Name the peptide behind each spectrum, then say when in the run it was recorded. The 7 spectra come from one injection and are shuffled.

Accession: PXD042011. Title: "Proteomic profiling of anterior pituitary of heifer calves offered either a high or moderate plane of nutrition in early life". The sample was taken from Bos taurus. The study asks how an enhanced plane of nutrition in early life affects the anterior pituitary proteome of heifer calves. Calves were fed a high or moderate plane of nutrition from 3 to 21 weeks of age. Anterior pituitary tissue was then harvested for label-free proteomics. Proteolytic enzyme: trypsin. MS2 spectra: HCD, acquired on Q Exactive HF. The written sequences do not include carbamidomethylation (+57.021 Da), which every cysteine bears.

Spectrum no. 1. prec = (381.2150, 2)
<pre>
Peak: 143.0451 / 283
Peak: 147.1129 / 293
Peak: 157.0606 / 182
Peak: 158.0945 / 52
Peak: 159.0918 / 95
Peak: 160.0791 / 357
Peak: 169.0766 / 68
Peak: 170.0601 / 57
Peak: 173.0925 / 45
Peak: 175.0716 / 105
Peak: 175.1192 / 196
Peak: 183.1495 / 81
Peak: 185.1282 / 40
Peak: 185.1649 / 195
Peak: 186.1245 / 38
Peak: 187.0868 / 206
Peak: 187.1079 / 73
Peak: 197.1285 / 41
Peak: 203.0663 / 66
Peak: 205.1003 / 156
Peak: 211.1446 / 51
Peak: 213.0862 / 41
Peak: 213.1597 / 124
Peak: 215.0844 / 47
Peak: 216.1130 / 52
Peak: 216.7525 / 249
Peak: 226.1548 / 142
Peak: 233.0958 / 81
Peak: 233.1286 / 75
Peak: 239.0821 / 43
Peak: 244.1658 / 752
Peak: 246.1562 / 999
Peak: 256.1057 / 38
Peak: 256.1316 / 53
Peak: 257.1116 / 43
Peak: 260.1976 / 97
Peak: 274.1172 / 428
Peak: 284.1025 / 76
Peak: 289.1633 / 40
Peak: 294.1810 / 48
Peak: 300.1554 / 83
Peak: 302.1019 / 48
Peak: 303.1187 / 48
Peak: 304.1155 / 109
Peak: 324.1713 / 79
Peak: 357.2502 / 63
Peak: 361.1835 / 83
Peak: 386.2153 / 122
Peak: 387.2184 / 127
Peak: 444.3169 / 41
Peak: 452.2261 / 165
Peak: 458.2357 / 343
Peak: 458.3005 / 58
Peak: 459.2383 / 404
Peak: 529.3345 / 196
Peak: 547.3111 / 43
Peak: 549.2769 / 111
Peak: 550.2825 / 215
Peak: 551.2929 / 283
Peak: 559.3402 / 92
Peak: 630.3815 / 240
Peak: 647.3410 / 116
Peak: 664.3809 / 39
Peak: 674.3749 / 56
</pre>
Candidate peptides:
* MTATLPK (prob. 0.99)
Assignments: 147.1129 y1 | 244.1658 y2 | 357.2502 y3 | 458.3005 y4 | 529.3345 y5 | 630.3815 y6 | 233.0958 b2 | 226.1548 y2-H2O | 215.0844 b2-H2O | 205.1003 a2
RT: 21.6 min

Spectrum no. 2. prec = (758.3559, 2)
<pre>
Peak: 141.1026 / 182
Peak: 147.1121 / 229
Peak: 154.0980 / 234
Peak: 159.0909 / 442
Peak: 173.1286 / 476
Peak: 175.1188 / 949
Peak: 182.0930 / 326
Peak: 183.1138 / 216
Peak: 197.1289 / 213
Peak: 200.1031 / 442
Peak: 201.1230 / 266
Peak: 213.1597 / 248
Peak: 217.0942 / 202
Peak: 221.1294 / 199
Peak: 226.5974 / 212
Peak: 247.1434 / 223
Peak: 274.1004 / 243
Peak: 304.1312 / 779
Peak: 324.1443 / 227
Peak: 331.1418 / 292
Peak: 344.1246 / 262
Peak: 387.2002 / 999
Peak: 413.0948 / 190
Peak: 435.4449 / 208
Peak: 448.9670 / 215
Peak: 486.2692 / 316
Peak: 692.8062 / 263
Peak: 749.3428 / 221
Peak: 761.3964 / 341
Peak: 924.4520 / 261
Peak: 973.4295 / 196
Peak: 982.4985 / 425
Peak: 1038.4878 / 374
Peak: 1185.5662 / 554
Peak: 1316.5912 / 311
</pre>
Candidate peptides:
* QAMFNYFQVPDR (prob. 0.99)
Assignments: 175.1188 y1 | 387.2002 y3 | 486.2692 y4 | 761.3964 y6 | 924.4520 y7 | 1038.4878 y8 | 1185.5662 y9 | 1316.5912 y10 | 200.1031 b2 | 331.1418 b3 | 182.0930 b2-H2O | 749.3428 precursor-H2O++ | 197.1289 int. VP
RT: 72.2 min

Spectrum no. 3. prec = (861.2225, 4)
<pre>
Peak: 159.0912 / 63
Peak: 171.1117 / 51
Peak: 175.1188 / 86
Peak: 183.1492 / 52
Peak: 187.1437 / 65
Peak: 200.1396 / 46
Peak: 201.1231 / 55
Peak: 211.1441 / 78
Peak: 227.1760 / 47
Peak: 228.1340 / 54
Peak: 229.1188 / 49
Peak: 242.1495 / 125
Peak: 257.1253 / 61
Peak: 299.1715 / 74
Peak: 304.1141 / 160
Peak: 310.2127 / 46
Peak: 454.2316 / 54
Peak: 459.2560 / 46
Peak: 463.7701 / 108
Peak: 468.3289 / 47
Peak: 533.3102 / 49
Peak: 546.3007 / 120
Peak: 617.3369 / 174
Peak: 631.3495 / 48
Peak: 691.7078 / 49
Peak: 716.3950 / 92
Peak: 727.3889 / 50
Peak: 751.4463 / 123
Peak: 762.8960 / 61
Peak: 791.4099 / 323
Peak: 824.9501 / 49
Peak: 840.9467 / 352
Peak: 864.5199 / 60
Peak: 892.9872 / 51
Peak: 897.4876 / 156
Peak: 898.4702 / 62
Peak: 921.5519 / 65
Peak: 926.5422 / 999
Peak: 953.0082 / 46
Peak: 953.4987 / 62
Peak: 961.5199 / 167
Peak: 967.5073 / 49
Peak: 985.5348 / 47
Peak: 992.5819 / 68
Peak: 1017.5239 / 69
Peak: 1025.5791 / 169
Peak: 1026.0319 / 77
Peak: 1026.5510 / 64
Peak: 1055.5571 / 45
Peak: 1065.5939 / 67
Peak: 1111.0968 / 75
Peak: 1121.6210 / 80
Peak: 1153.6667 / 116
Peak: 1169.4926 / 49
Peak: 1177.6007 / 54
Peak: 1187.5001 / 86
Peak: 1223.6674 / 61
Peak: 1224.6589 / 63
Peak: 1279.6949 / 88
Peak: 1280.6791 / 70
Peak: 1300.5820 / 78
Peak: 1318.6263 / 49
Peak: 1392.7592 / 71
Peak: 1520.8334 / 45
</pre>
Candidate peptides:
* IVRVPADLGAETGLQQLVGALCDLPRPEGLQR (prob. 0.99)
Assignments: 175.1188 y1 | 533.3102 y9++ | 727.3889 y12++ | 762.8960 y13++ | 791.4099 y14++ | 840.9467 y15++ | 897.4876 y16++ | 961.5199 y17++ | 468.3289 b4 | 751.4463 b7 | 864.5199 b8 | 921.5519 b9 | 992.5819 b10 | 1121.6210 b11 | 1279.6949 b13 | 1392.7592 b14 | 1520.8334 b15 | 824.9501 b16++ | 953.0082 y17-NH3++ | 1280.6791 y24-H2O++ | 631.3495 b13-H2O++ | 228.1340 int. VGA | 242.1495 int. LGA | 299.1715 int. GLQ | 454.2316 int. PADLG
Apparently also in the isolation window: TSIEDQDELSSLLQVPLVAGTVNR, charge 3, m/z 862.12; its peaks: 546.3007 y5 | 617.3369 y6 | 926.5422 y9 | 1153.6667 y11
RT: 98.9 min

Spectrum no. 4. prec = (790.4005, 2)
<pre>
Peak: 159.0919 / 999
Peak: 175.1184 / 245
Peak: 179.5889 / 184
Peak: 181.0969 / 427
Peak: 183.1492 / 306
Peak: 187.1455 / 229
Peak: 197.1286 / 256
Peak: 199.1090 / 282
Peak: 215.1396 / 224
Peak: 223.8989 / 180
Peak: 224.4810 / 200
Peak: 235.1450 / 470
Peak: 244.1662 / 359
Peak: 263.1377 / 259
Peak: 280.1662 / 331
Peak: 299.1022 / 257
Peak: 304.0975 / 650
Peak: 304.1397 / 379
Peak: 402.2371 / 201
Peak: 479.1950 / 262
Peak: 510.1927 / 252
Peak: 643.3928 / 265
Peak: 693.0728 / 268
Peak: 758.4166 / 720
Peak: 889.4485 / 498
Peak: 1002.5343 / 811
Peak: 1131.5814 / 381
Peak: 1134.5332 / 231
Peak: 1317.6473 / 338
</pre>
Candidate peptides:
* VYWELMDLNQIR (prob. 0.99)
Assignments: 175.1184 y1 | 643.3928 y5 | 758.4166 y6 | 889.4485 y7 | 1002.5343 y8 | 1131.5814 y9 | 1317.6473 y10 | 263.1377 b2 | 235.1450 a2 | 159.0919 imm W
RT: 91.1 min

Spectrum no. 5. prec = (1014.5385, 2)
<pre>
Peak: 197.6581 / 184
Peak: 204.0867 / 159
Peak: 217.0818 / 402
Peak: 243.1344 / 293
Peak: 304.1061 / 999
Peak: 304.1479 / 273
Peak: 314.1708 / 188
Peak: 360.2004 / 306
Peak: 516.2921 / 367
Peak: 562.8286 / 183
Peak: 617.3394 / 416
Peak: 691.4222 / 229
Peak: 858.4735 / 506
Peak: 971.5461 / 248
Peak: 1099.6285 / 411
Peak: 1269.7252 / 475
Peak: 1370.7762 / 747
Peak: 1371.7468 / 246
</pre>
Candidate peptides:
* SELEAQTGLQILQTGVGQR (prob. 0.99)
Assignments: 360.2004 y3 | 516.2921 y5 | 617.3394 y6 | 858.4735 y8 | 971.5461 y9 | 1099.6285 y10 | 1269.7252 y12 | 1370.7762 y13 | 217.0818 b2 | 243.1344 int. EL | 314.1708 int. LEA
RT: 72.2 min

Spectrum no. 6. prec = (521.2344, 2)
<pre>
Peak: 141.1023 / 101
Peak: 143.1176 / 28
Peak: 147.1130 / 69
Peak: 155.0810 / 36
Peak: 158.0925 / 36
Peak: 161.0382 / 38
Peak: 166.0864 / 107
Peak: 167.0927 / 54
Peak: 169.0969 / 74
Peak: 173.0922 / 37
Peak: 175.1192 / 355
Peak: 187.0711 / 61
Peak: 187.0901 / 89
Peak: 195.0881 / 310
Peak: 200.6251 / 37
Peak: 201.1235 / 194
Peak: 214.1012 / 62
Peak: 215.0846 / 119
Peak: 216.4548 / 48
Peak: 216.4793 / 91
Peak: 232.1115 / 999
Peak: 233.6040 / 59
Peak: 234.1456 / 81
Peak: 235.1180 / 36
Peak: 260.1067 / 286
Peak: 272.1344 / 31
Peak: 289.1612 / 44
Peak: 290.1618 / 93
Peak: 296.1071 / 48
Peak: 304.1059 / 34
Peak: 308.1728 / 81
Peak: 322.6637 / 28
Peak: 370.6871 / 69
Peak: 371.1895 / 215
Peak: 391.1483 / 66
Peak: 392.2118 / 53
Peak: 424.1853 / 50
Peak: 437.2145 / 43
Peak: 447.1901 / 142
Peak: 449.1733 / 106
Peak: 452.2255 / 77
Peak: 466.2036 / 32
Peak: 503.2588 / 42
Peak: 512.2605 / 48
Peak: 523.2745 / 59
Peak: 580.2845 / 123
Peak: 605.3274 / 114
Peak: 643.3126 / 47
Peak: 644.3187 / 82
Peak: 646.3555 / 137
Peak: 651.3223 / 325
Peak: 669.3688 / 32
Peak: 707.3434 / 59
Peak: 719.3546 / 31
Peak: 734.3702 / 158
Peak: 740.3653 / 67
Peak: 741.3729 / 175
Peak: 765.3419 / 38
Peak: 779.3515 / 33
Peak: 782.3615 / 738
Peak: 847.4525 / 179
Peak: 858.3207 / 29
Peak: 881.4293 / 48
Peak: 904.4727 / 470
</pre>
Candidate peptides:
* CVMAQYNR (prob. 0.99)
Assignments: 175.1192 y1 | 289.1612 y2 | 452.2255 y3 | 580.2845 y4 | 651.3223 y5 | 782.3615 y6 | 881.4293 y7 | 260.1067 b2 | 391.1483 b3 | 158.0925 y1-NH3 | 272.1344 y2-NH3 | 765.3419 y6-NH3 | 232.1115 a2
RT: 17.1 min

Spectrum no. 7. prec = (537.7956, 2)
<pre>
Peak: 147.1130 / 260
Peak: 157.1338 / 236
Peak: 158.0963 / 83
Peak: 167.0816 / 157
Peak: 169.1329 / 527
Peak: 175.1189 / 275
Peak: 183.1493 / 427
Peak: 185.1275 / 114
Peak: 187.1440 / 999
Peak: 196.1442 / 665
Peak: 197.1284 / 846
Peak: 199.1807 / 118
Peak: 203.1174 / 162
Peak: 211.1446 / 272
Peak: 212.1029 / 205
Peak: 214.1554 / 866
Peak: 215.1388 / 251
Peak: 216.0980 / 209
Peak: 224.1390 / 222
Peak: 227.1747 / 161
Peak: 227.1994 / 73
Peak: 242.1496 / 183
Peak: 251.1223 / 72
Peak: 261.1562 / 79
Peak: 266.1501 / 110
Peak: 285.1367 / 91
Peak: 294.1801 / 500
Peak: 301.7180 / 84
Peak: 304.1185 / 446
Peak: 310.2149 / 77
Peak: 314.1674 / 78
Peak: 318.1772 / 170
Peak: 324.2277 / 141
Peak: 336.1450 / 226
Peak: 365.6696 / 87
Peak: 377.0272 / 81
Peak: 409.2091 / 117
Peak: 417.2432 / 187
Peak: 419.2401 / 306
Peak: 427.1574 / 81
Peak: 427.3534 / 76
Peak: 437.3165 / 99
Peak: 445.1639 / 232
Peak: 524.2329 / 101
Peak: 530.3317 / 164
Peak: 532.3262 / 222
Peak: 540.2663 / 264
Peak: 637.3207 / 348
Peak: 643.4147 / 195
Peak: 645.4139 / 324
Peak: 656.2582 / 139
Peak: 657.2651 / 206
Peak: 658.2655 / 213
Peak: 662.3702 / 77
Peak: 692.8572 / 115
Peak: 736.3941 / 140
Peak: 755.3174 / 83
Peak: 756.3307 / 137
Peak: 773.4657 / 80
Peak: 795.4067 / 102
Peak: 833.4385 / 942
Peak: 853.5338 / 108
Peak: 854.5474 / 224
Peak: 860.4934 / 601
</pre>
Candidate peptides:
* QLPVLDDFK (prob. 0.99)
Assignments: 147.1130 y1 | 294.1801 y2 | 409.2091 y3 | 524.2329 y4 | 637.3207 y5 | 736.3941 y6 | 833.4385 y7 | 242.1496 b2 | 224.1390 b2-H2O | 214.1554 a2 | 310.2149 int. LPV | 540.2663 int. PVLDD
RT: 67.7 min